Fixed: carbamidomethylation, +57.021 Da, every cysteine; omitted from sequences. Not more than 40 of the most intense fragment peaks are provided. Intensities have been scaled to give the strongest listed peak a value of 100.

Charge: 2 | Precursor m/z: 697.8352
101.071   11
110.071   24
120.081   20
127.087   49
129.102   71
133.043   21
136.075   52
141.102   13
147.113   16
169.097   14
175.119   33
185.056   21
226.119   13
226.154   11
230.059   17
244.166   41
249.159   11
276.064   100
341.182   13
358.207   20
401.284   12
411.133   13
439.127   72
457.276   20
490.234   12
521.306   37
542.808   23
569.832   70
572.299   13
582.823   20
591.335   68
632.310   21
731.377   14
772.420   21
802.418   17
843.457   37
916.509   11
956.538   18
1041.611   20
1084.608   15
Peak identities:
m/z 129.102: y1-H2O
m/z 133.043: a1
m/z 136.075: imm(Y)
m/z 147.113: y1
m/z 226.154: y2-H2O
m/z 244.166: y2
m/z 276.064: b2
m/z 341.182: y3-NH3
m/z 358.207: y3
m/z 411.133: a3
m/z 439.127: b3
m/z 457.276: y4
m/z 572.299: y5
m/z 772.420: y7
m/z 843.457: y8
m/z 956.538: y9
Sequences that fit: {"CDYLATVDVNPK": "99%"}
Modified residues: only the fixed ones
Monoisotopic mass: 1393.6548 Da
Error: +0.8 ppm
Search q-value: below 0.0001
Observed mass: 1393.656 Da
Stretches of unproven order: C1-D2, T6-V7

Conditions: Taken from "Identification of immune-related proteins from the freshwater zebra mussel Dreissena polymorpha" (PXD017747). Sample origin: Dreissena polymorpha. The enzyme used for digestion was trypsin. MS instrument: Q Exactive HF.